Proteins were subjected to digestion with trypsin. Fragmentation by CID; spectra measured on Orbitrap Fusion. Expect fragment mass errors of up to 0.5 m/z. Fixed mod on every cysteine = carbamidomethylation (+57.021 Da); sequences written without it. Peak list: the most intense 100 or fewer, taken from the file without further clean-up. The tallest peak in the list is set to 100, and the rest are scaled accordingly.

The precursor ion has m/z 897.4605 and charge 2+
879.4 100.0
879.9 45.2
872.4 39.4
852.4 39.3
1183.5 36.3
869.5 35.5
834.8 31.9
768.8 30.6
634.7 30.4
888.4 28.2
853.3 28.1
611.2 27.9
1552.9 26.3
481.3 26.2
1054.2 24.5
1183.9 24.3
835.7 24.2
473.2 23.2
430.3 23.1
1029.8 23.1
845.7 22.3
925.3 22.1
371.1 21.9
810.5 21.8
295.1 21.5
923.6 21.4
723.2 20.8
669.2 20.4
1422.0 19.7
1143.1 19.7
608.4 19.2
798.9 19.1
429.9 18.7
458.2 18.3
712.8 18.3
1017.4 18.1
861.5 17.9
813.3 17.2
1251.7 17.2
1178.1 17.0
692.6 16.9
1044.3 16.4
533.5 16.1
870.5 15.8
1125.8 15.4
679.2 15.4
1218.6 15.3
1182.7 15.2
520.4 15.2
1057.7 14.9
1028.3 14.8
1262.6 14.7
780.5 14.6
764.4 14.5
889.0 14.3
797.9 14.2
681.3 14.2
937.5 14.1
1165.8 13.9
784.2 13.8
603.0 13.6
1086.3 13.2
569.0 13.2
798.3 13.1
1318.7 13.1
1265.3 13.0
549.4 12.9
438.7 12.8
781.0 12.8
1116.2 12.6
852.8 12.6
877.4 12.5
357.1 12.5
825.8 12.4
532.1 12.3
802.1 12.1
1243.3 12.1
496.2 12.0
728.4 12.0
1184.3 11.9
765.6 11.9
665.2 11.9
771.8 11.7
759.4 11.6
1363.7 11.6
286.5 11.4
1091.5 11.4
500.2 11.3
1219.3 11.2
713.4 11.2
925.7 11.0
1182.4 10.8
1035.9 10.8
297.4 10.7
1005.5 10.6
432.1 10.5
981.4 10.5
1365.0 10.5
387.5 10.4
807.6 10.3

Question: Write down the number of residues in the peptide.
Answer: 14 residues long.

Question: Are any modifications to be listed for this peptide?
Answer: None to report.

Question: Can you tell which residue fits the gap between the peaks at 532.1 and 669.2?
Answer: The residue mass of histidine (H) is 137.1, which matches the gap of 137.1.

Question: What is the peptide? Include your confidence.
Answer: LKEQIEQQQHTQQR
Chance of being right: 99%

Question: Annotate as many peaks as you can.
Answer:
| m/z | ion |
|---|---|
| 371.1 | b3 |
| 481.3 | b4-18 |
| 532.1 | y4 |
| 669.2 | y5 |
| 713.4 | a6 |
| 723.2 | b6-18 |
| 852.4 | b7-17 |
| 869.5 | b7 |
| 870.5 | b7 isotope |
| 888.4 | precursor-18^2+ |
| 925.3 | y7 |
| 1182.4 | y9 |
| 1262.6 | b10 |
| 1363.7 | b11 |
| 1552.9 | y12 |

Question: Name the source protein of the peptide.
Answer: SAM domain-containing protein (AB1Y20_010210, A0AB34K6Q6), residues 165 to 178.

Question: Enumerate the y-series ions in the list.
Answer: y4, y5, y7, y9 and y12.